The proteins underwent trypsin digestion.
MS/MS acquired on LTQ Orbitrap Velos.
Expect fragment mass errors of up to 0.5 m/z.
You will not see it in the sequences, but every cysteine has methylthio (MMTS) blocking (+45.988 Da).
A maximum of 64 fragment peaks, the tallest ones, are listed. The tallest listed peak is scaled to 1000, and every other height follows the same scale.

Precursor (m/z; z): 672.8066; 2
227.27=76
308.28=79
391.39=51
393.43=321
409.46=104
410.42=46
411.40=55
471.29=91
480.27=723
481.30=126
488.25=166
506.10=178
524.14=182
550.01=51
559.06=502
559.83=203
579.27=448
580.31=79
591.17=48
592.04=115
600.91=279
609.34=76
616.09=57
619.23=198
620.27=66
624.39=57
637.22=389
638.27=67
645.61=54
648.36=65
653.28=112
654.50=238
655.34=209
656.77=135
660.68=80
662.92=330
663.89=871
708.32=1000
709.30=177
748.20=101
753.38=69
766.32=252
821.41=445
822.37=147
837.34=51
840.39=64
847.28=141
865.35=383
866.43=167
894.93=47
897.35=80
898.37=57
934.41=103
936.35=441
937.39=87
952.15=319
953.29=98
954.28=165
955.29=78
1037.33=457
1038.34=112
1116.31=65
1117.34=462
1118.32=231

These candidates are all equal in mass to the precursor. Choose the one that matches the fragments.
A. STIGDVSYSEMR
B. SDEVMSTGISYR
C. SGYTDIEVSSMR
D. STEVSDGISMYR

Answer: C (SGYTDIEVSSMR). Compare the matched b and y ions: 2 for A, 0 for B, 16 for C and 2 for D.

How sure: 0.99
Identified fragments: y4 at 480.27; y5 at 579.27; y6 at 708.32; y7 at 821.41; y7++ at 411.40; y8 at 936.35; y9 at 1037.33; y10++ at 600.91; b3 at 308.28; b5 at 524.14; b6 at 637.22; b7 at 766.32; b8 at 865.35; b5-H2O at 506.10; b6-H2O at 619.23; b7-H2O at 748.20; b8-H2O at 847.28; b9-H2O at 934.41; a6 at 609.34; a8 at 837.34; prec-H2O++ at 663.89; y4 M+1 at 481.30; y5 M+1 at 580.31; b6-H2O M+1 at 620.27; b6 M+1 at 638.27; y6 M+1 at 709.30; y7 M+1 at 822.37; b8 M+1 at 866.43; y8 M+1 at 937.39; y9 M+1 at 1038.34